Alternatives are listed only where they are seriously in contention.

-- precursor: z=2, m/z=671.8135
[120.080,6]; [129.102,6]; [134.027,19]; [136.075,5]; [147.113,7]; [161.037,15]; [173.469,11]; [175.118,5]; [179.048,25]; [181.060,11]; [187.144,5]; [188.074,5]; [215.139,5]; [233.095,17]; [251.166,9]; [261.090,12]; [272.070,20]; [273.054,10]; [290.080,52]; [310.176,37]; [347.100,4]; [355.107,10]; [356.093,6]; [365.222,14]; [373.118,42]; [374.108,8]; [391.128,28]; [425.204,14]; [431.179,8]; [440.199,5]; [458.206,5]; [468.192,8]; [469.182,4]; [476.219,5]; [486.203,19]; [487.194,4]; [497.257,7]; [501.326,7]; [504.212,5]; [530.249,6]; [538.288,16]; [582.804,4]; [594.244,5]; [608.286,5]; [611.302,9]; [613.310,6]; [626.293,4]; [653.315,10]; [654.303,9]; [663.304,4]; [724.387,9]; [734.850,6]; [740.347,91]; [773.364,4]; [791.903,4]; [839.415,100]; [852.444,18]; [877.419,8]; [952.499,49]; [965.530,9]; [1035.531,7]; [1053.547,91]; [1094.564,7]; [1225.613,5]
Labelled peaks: 147.113 is y1 | 310.176 is y2 | 425.204 is y3 | 538.288 is y4 | 653.315 is y5 | 740.347 is y6 | 839.415 is y7 | 952.499 is y8 | 1053.547 is y9 | 290.080 is b2 | 391.128 is b3 | 504.212 is b4 | 129.102 is y1-18 | 1035.531 is y9-18 | 272.070 is b2-18 | 273.054 is b2-17 | 373.118 is b3-18 | 486.203 is b4-18 | 134.027 is a1 | 476.219 is a4 | 663.304 is prec-17^2+ | 187.144 is int TL-28 | 215.139 is int TL | 431.179 is int SDID | 136.075 is imm. Y
ID: C[Carboxymethyl]QTLVSDIDYK 99%
Mods: carboxymethylation on C1
Elemental formula: C57H91N13O22S
Backbone bonds with an ion: 9 of 10
Precursor neutral mass: 1341.612 Da
Probable second peptide in the scan: MEGDLNEMEIQLNHANR (3+), giving 175.118 is y1 | 261.090 is b2 | 497.257 is y4 | 611.302 is y5 | 724.387 is y6 | 852.444 is y7 | 965.530 is y8 | 1094.564 is y9 | 1225.613 is y10

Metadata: Sample from Sus scrofa. Protein digestion was performed with trypsin. The instrument in this experiment was Orbitrap Fusion.